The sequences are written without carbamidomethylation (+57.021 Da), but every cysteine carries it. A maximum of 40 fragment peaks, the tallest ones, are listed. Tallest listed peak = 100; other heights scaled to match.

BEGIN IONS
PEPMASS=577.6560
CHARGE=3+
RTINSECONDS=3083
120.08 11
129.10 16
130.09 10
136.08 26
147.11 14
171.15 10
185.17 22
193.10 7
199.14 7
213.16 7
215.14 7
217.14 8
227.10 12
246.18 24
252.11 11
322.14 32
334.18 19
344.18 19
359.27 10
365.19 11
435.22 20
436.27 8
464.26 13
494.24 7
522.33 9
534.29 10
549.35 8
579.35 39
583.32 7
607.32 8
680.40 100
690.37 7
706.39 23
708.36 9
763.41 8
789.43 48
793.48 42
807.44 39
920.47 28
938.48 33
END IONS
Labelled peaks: 147.11: y1 +K; 246.18: y2 +V; 359.27: y3 +L; 522.33: y4 +Y; 579.35: y5 +G; 680.40: y6 +T; 793.48: y7 +I; 213.16: b2 +VI; 464.26: b4 +NH; 706.39: b6 +LE; 807.44: b7 +T; 938.48: b8 +M; 129.10: y1-H2O; 130.09: y1-NH3; 789.43: b7-H2O; 920.47: b8-H2O; 185.17: a2; 436.27: a4; 215.14: int IT; 252.11: int NH; 322.14: int TGY; 334.18: int GYL; 344.18: int LET; 365.19: int INH; 435.22: int ITGY; 494.24: int NHLE; 136.08: imm Y
Candidate: VINHLETMITGYLVK (0.99)
PTMs: none; Molecular formula: C79H131N19O22S; Precursor mass error: +1.4 ppm; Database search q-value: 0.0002; From protein: Na/Pi-cotransporter II-like protein (ANACAC_02645, B0MGD4); Protein positions: 404-418; Taxon: Anaerostipes caccae; Order taken from the database: V1-I2, N3-H4, L5-E6

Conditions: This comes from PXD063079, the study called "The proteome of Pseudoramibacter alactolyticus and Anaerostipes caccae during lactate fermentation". The study's record names Anaerostipes caccae and Pseudoramibacter alactolyticus. Sample details: material: cells; time: mid-exponential phase. The digestion used trypsin. Mass spectrometer Q Exactive, fragmentation HCD.